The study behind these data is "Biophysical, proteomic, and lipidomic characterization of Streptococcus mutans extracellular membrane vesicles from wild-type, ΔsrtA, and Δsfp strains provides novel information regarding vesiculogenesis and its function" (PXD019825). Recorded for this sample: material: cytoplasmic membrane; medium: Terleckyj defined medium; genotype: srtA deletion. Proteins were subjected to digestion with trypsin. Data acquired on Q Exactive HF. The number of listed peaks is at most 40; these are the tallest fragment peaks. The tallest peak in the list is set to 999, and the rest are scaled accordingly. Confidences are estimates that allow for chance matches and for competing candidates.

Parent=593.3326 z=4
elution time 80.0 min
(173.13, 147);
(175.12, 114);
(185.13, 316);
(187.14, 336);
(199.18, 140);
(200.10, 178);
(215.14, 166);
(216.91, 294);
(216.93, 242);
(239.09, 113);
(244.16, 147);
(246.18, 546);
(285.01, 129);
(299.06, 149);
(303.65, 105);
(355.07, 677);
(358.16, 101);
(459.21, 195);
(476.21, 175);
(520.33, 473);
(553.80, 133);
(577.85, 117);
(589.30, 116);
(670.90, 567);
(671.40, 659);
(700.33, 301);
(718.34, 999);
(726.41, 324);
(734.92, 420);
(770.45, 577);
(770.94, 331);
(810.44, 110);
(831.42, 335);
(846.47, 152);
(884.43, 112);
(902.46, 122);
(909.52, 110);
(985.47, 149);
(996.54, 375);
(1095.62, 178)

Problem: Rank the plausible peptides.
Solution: MKTDIEIAQSVDLRPITNVVK (prob. 99%)

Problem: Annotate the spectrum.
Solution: 246.18: y2; 173.13: y3 2+; 520.33: y9 2+; 577.85: y10 2+; 670.90: y12 2+; 734.92: y13 2+; 770.45: y14 2+; 476.21: b4; 589.30: b5; 718.34: b6; 831.42: b7; 902.46: b8; 726.41: y13-NH3 2+; 996.54: y18-H2O 2+; 700.33: b6-H2O; 185.13: int. IA; 187.14: int. IT-CO; 200.10: int. AQ; 215.14: int. IT; 459.21: int. TDIE; 671.40: y12 2+ iso1

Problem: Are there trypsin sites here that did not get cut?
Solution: 1, located after K2.

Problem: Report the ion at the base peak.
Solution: m/z 718.34 is assigned as b6, that is, the first 6 residues (MKTDIE), charge 1+.